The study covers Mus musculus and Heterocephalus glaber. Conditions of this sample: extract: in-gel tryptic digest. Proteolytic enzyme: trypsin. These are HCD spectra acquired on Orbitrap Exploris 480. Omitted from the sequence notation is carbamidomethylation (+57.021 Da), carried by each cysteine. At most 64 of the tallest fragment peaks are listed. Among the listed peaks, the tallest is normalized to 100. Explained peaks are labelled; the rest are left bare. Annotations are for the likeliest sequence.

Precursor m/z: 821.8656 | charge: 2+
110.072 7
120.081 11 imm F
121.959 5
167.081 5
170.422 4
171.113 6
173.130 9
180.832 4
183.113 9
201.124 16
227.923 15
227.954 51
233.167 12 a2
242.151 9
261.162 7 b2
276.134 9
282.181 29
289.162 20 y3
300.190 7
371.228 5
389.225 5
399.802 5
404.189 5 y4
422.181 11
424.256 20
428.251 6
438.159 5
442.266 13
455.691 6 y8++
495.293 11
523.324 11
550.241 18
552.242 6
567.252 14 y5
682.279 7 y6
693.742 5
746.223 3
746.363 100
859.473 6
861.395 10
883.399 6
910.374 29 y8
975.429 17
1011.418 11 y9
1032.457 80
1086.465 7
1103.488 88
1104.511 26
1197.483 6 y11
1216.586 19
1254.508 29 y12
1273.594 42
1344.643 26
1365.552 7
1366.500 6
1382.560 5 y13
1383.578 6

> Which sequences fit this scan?
IFQGGETPMDYDGGR [99%]
Apparently also in the isolation window: VTVAGLAGNDPVQCSR (2+, m/z 822.41): b2 201.124, b3 300.190, b4 371.228, y3 422.181, b5 428.251, y4 550.241, y6 746.363, y7 861.395, y8 975.429, y9 1032.457, y10 1103.488, y12 1273.594